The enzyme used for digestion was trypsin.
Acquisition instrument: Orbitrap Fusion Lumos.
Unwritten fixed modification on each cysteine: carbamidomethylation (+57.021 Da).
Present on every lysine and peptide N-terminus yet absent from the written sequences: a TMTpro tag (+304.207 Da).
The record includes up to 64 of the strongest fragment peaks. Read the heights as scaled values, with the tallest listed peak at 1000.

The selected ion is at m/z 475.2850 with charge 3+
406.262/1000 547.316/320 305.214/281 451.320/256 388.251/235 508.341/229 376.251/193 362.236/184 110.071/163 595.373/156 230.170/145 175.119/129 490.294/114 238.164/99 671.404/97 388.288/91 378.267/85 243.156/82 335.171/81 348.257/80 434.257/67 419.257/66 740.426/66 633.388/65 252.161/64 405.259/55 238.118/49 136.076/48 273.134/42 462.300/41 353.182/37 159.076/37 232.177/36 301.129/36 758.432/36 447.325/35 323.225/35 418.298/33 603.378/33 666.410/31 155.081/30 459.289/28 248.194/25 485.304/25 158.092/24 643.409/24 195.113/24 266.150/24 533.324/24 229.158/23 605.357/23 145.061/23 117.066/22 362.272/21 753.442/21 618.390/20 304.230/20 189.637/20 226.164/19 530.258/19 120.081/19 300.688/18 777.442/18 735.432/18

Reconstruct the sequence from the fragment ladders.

A neutral mass of 1422.833 Da follows from the precursor at m/z 475.2850 with charge 3+.

y-ion series, C-terminus onward, starting at 19.018 (water plus a proton):
y1 451.320: +432.302 = K(+304.21)
y2 508.341: +57.021 = G
y3 595.373: +87.032 = S
y4 666.410: +71.037 = A
y5 753.442: +87.032 = S
The gap from the last y ion to the whole peptide (MH+) is 670.40, which corresponds to a stretch of undetermined residues

b series (read from the N-terminus; start 1.007, a proton):
b1 406.262: +405.255 = T with the terminal +304.21
b ion 671.404: +265.142 = a stretch of undetermined residues
b ion 758.432: +87.028 = S

Sequence with mass gaps: T<gap 265.142>SASGK.

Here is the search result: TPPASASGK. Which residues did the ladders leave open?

265.142 = PPA (calculated 265.143)
Calculated mass 1422.833 Da; observed 1422.833 Da.

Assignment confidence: 99%
Peaks accounted for:
y1(2+)	226.164
internal PPA	266.150
cleaved tag	305.214
internal PPAS	353.182
a1	378.267
b1	406.262
y1	451.320
b2-H2O	485.304
y2	508.341
y3	595.373
a4	643.409
y4	666.410
b4	671.404
y5-H2O	735.432
b5-H2O	740.426
y5	753.442
b5	758.432